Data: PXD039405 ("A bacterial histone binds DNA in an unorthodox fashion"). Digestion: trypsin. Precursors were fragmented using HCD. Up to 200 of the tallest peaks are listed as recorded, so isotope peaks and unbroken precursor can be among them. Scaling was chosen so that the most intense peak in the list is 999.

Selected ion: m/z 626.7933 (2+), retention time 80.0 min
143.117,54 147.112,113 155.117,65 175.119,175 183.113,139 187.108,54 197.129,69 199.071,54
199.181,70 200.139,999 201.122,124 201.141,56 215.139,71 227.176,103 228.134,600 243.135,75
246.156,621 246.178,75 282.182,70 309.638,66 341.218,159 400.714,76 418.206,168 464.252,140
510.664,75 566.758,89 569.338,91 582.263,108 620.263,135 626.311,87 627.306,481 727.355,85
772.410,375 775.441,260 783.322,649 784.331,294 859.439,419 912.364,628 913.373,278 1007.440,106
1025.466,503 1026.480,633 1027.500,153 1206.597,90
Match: NLLEYSDGDAR - 0.99
Modifications: none
Formula: C52H81N15O21
Precursor mass error: -0.9 ppm
Explained intensity: 58%
Cleavages seen: 7 of 10
Ion assignments: y(1) at 175.119 | LL-CO internal at 199.181 | a(2) at 200.139 | a(2) M+1 at 201.141 | LE-CO internal at 215.139 | LL internal at 227.176 | b(2) at 228.134 | LE internal at 243.135 | y(2) at 246.156 | b(3) at 341.218 | y(4) at 418.206 | y(6) at 620.263 | y(7) at 783.322 | y(7) M+1 at 784.331 | y(8) at 912.364 | y(8) M+1 at 913.373 | b(9) at 1007.440 | y(9) at 1025.466